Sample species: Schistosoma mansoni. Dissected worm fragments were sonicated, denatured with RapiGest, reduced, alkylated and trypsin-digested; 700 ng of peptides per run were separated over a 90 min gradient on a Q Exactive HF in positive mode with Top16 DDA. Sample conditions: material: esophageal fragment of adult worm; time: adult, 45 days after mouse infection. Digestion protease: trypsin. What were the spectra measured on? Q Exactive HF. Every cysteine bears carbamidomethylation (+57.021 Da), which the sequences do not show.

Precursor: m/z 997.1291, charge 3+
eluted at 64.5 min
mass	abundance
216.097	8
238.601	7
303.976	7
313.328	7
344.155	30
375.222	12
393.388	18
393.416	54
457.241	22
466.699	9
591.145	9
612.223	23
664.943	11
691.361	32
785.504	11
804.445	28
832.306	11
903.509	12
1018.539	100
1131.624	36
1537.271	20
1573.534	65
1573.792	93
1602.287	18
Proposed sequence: SQQLVNEDVDEGEDDNAIDVISTQVEK - highly likely
PTMs: none
Chemical formula: C122H197N33O54
Monoisotopic mass: 2988.3684 Da
Precursor error: -1.0 ppm
Source protein: Putative 50s ribosomal protein L1 (G4VLH1)
Neutral mass: 2988.365 Da
Labelled peaks:
1018.539: y9
1131.624: y10
691.361: y6
344.155: b3
804.445: y7
457.241: b4
375.222: y3
903.509: y8
216.097: b2